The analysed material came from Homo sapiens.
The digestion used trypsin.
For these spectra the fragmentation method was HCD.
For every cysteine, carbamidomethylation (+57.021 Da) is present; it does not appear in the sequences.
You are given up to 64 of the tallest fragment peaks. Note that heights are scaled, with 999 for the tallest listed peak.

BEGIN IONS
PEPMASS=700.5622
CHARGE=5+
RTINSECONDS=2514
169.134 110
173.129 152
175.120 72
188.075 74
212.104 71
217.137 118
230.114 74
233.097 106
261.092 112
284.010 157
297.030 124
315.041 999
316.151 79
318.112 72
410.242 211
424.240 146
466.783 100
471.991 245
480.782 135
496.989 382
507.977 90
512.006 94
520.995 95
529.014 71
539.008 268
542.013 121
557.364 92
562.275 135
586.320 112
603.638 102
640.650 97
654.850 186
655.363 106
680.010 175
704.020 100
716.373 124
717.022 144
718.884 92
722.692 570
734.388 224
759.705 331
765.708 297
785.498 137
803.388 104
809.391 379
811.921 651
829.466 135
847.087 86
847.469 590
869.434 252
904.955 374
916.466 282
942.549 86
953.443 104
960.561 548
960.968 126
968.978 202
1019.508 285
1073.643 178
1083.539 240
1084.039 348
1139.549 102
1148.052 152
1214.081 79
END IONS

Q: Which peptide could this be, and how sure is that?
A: IPLDHGTLLIMEGATQADWQHRVPKEYHSR [99%]

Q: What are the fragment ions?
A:
y1 175.120
y4 562.275
y7 916.466
y9^2+ 586.320
y10^2+ 654.850
y11^2+ 718.884
y12^2+ 811.921
y13^2+ 869.434
y14^2+ 904.955
y14^3+ 603.638
y15^2+ 968.978
y16^2+ 1019.508
y16^3+ 680.010
y18^2+ 1083.539
y18^3+ 722.692
y19^2+ 1148.052
y19^3+ 765.708
y20^3+ 809.391
y21^3+ 847.087
b7 734.388
b8 847.469
b8^2+ 424.240
b9 960.561
b9^2+ 480.782
b10 1073.643
y19-17^2+ 1139.549
b7-18 716.373
b8-18 829.466
b9-18 942.549
int TQ-18 212.104
int TQ 230.114
int ME-28 233.097
int ME 261.092
int MEG 318.112
y18^2+ 13C 1084.039

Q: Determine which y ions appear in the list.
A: y1, y4, y7, y9, y10, y11, y12, y13, y14, y15, y16, y18, y19, y20 and y21.

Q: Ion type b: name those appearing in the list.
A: b7, b8, b9 and b10.